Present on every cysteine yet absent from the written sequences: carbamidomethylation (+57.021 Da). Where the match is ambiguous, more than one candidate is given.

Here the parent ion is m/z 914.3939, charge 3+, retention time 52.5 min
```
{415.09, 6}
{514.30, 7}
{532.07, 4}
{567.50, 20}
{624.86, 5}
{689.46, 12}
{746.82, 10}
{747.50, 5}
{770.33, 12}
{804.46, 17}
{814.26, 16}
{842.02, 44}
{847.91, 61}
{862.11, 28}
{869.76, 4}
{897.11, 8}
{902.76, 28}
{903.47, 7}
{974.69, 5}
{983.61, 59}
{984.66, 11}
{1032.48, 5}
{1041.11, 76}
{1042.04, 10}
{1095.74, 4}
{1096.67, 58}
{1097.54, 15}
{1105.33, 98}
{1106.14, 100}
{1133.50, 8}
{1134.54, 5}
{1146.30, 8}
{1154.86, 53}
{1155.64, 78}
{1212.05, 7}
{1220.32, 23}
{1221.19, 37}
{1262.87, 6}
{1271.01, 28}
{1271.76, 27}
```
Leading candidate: SLTMVEDNEDDDEDGEELLHHHR[Label:13C(6)]
Estimated confidence: confident
Modified residues: a heavy SILAC label on R23; Molecular formula: C104[13C]6H167N33O47S; Calculated monoisotopic mass: 2740.1614 Da; Matched intensity: 59%; Order not fixed by the main ion series: S1-L2, N8-E9, G15-R23
Peak labels:
b4-H2O	415.09
b5-H2O	514.30
b5	532.07
y9^2	567.50
y10^2	624.86
y11^2	689.46
y12^2	746.82
y19^3	770.33
y13^2	804.46
y20^3	814.26
y21^3	847.91
y14^2	862.11
y16^2	983.61
y17^2	1041.11
y18-H2O^2	1096.67
y18^2	1105.33
y9	1133.50
y19^2	1154.86
y20^2	1220.32
y21^2	1271.01

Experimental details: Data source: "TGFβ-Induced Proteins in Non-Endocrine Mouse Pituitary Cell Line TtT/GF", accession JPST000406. The origin of the sample is Mus musculus. Recorded for this sample: strain: TtT/GF; material: cultured cells; silac mix: vehicle (light) and SB431542 TGFβ receptor I inhibitor (heavy); fraction: fraction 16. The peptides result from digestion with trypsin. The mass spectrometer was LTQ Orbitrap. Fragment tolerance: 0.5 m/z.